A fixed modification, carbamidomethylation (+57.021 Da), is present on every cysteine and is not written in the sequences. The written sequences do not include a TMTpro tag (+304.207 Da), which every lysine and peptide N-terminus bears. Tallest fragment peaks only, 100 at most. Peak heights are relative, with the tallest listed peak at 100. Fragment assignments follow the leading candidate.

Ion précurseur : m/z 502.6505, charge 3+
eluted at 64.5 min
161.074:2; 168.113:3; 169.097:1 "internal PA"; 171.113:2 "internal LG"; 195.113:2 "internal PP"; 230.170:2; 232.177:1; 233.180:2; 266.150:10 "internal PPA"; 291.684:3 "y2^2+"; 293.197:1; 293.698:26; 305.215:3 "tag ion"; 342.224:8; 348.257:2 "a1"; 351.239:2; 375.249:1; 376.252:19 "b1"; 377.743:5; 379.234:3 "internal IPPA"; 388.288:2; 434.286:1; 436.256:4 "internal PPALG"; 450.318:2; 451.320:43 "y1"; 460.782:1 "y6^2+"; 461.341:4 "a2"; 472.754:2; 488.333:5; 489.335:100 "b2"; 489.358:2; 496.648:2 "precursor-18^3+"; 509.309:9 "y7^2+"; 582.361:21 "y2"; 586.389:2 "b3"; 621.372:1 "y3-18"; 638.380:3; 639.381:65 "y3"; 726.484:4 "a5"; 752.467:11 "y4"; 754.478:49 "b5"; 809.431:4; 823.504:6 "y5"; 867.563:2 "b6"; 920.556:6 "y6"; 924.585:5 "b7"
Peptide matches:
- AIPPALGMK (0.99)
Modified residues: only the fixed ones; Calculated mass: 1504.9297 Da; Mass error: +0.0 ppm; Matched intensity: 84%; Cleavages seen: 8 of 8; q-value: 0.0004; Species: Mus musculus; Cleavage: one end was not made by the enzyme; Order not shown by the fragments: none

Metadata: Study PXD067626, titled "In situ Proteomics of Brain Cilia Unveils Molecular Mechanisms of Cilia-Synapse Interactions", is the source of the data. The sample originates from Mus musculus. The sample: extract: streptavidin-enriched biotinylated proteins; fraction: fraction 10. The protease here was trypsin. Fragmentation was carried out by HCD.